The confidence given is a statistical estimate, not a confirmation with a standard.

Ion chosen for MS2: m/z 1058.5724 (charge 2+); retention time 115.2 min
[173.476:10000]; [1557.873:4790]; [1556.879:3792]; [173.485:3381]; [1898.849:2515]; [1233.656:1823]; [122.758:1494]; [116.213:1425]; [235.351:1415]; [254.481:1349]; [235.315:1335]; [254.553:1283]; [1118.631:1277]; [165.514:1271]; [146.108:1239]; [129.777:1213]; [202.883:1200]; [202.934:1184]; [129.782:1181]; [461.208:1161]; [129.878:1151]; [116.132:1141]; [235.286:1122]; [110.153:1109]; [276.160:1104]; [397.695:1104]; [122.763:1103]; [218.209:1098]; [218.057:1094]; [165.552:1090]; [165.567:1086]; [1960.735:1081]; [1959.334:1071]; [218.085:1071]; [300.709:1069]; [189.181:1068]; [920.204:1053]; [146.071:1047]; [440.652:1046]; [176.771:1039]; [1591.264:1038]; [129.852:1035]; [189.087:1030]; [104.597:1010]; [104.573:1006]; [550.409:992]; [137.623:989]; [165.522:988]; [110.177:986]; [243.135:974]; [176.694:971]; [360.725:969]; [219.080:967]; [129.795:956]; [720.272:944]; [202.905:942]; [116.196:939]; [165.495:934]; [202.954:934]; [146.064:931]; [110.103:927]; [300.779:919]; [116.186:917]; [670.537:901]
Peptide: SMIEVPLIDGTLPYEILGR
How sure: 90%
Mods: none
Monoisotopic mass: 2115.1286 Da
Bond coverage: 5 of 18
Neutral mass: 2115.130 Da
Residues whose order the peaks leave open: S1-M2, I3-E4, P6-I8, G10-R19
Ion assignments:
| m/z | ion |
|---|---|
| 1118.631 | y10 |
| 1233.656 | y11 |
| 1556.879 | y14 |
| 219.080 | b2 |
| 461.208 | b4 |
| 1557.873 | y14 isotope |

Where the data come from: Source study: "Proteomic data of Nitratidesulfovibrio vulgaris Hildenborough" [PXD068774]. Taxonomy: Nitratidesulfovibrio vulgaris str. Hildenborough. The sample: strain: Hildenborough DSM 644; material: whole cell pellet; treatment: no sulfamethoxazole; dose: 0 µM; medium: hydrogen, acetate, sulfate; time: day 31, late stationary phase; extract: tryptic digest of crude extract. The proteins had been digested by trypsin. Measured on Orbitrap Fusion (HCD).